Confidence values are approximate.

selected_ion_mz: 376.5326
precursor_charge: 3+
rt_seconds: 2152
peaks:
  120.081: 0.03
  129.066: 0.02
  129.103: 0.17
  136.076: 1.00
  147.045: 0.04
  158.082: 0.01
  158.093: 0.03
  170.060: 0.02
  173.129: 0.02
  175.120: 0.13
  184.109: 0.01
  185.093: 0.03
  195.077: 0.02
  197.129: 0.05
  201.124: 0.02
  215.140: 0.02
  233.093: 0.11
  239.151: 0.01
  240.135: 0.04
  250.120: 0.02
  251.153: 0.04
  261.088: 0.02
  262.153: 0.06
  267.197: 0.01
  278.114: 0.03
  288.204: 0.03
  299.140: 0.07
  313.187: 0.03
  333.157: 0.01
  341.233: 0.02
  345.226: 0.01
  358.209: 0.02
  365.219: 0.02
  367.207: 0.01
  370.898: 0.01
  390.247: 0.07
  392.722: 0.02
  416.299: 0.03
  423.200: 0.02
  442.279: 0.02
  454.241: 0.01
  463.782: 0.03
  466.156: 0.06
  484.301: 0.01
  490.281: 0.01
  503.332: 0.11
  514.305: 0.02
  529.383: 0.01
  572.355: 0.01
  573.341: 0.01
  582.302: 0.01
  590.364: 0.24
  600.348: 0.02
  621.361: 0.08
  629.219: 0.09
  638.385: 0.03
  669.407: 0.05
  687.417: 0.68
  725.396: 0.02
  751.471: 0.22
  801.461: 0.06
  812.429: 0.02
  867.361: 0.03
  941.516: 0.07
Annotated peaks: 175.12 = y1, 262.15 = y2, 390.25 = y3, 503.33 = y4, 590.36 = y5, 687.42 = y6, 801.46 = y7, 158.09 = y1-NH3, 572.36 = y5-H2O, 573.34 = y5-NH3, 669.41 = y6-H2O, 392.72 = y7-NH3(2+), 299.14 = a2, 173.13 = SL-CO internal, 185.09 = PS internal, 201.12 = SL internal, 250.12 = YN-CO internal, 278.11 = YN internal, 136.08 = imm(Y)
First choice: YYNPSLKSR (very strong, 99%)
Chemical formula: C51H78N14O15
Calculated mass: 1126.5771 Da
Error: -1.0 ppm
Cleavages seen: 7 of 8
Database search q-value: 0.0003

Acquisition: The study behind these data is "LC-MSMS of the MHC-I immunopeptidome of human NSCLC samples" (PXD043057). Sample from Homo sapiens. Protease digestion: not performed. Instrument used: orbitrap.